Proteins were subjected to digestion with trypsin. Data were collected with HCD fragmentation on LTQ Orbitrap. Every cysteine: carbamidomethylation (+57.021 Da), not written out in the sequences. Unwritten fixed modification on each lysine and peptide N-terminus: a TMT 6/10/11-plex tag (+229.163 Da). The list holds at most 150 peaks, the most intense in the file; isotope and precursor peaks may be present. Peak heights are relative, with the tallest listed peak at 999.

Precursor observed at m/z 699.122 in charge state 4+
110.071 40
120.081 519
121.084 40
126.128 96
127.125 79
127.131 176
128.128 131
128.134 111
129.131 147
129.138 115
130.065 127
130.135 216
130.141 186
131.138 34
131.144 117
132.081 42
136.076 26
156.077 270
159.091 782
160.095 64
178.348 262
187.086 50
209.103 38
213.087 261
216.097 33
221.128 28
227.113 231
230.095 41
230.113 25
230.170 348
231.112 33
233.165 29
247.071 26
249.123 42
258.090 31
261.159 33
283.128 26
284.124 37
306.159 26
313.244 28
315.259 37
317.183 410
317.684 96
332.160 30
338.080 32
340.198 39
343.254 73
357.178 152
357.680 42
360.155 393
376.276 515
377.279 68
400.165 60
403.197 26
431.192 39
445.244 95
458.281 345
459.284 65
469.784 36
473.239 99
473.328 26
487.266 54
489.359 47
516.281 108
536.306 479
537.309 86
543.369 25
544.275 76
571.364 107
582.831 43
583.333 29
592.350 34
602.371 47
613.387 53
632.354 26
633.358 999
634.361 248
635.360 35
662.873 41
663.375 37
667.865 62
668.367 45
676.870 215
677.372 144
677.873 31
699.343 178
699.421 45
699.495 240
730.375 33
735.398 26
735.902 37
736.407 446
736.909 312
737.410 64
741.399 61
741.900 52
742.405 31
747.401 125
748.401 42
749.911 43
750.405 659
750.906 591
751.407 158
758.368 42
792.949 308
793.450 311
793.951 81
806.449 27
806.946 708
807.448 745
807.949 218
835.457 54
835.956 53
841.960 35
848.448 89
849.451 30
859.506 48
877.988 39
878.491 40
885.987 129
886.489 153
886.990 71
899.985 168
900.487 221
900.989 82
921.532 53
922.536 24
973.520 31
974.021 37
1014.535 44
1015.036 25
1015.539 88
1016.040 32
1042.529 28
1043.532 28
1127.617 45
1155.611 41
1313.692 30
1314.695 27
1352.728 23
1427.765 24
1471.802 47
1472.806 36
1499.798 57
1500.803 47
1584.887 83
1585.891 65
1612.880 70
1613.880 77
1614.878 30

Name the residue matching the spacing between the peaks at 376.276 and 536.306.
Between the peaks lies a gap of 160.030, matching cysteine (C) with carbamidomethylation, for which the residue mass is 160.031.

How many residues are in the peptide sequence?
It contains 19 residues.

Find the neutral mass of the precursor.
Applying (m/z − 1.00728) × 4 yields 2792.459 Da.

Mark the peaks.
633.36: y3 | 159.09: imm(W) | 807.45: b12^2 iso1 | 806.95: b12^2 | 750.41: b11^2 | 750.91: b11^2 iso1 | 120.08: imm(F) | 376.28: y1 | 536.31: y2 | 317.18: y3^2 | 230.17: intact tag | 458.28: b2 | 634.36: y3 iso1 | 900.49: b13^2 iso1 | 807.95: b12^2 iso2 | 130.14: tag reporter | 676.87: b10^2 | 130.14: tag reporter | 127.13: tag reporter | 899.99: b13^2 | 751.41: b11^2 iso2 | 129.13: tag reporter | 677.37: b10^2 iso1 | 128.13: tag reporter | 747.40: y4 | 131.14: tag reporter | 129.14: tag reporter | 128.13: tag reporter | 571.36: b3 | 317.68: y3^2 iso1 | 126.13: tag reporter | 848.45: y5 | 1015.54: b15-NH3^2 | 537.31: y2 iso1 | 1584.89: a12 | 900.99: b13^2 iso2 | 127.13: tag reporter | 1613.88: b12 iso1 | 343.25: b1 | 1612.88: b12 | 377.28: y1 iso1 | 459.28: b2 iso1 | 1585.89: a12 iso1 | 160.10: imm(W) iso1 | 667.87: b10-H2O^2 | 741.40: b11-H2O^2 | 1499.80: b11 | 921.53: b6-NH3 | 741.90: b11-H2O^2 iso1 | 1500.80: b11 iso1 | 1471.80: a11 | 668.37: b10-H2O^2 iso1 | 582.83: b8^2 | 249.12: int FT | 748.40: y4 iso1 | 230.10: int PC-CO | 121.08: imm(F) iso1 | 315.26: a1 | 974.02: b14^2 iso1 | 1472.81: a11 iso1 | 469.78: b6^2 | 635.36: y3 iso2 | 131.14: tag reporter | 261.16: int FL | 216.10: int TN | 231.11: int FT-H2O | 730.38: y4-NH3 | 1016.04: b15-NH3^2 iso1 | 973.52: b14^2 | 258.09: int PC | 677.87: b10^2 iso2 | 742.41: b11-H2O^2 iso2 | 1614.88: b12 iso2 | 849.45: y5 iso1 | 233.17: int FL-CO | 583.33: b8^2 iso1 | 221.13: int FT-CO | 543.37: a3 | 922.54: b6-NH3 iso1 | 1352.73: b10

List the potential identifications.
#1 LDLPNRPETSFLWFTNPCK - 99%

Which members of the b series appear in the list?
b1, b2, b3, b6, b8, b10, b11, b12, b13 and b14.